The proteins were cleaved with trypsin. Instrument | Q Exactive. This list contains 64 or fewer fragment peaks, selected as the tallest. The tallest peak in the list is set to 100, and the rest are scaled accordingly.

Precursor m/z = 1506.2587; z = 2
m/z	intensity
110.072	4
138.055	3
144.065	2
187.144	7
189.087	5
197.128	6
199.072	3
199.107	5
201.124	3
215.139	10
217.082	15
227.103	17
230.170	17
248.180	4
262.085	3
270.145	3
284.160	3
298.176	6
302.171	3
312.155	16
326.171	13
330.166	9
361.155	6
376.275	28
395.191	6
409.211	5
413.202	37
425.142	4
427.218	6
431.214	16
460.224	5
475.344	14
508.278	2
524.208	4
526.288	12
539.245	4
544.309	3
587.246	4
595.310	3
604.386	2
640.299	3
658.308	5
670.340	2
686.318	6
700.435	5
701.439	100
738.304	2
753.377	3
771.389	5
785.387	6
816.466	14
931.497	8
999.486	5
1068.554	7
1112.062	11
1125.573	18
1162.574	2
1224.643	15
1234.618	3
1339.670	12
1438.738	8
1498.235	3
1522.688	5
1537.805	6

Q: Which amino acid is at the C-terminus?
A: Lysine, K.

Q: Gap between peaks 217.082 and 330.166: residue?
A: The match is leucine or isoleucine (L/I): gap 113.084, residue mass 113.084.

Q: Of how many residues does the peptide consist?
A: Residue count: 26.

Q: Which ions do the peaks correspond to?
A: {"110.072": "immonium H", "187.144": "internal TL-CO", "189.087": "a2", "197.128": "internal TL-H2O", "199.072": "b2-H2O", "199.107": "internal TP", "201.124": "internal IS", "215.139": "internal TL", "217.082": "b2", "227.103": "internal PE", "230.170": "whole tag", "262.085": "internal TC[+57.0215]", "302.171": "a3", "312.155": "b3-H2O", "326.171": "internal PEV", "330.166": "b3", "361.155": "internal VTC[+57.0215]", "376.275": "y1", "413.202": "b4-H2O", "425.142": "internal GHDD", "427.218": "internal TPEV", "431.214": "b4", "460.224": "internal VTC[+57.0215]V", "475.344": "y2", "526.288": "b5-H2O", "587.246": "internal PEVTC[+57.0215]", "604.386": "y3", "670.340": "b7-H2O", "686.318": "internal PEVTC[+57.0215]V", "701.439": "y4", "771.389": "b8-H2O", "816.466": "y5", "931.497": "y6", "1068.554": "y7", "1112.062": "y18++", "1125.573": "y8", "1224.643": "y9", "1234.618": "y21++", "1339.670": "y10", "1438.738": "y11", "1537.805": "y12"}

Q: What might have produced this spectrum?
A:
  DTLTISGTPEVTC[+57.0215]VVVDVGHDDPEVK[+229.1629]	99%

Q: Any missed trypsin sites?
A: No.

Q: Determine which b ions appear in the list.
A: b2, b3 and b4.

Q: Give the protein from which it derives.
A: Ig-like domain-containing protein (A0A3Q1M3L6), residues 155 to 180.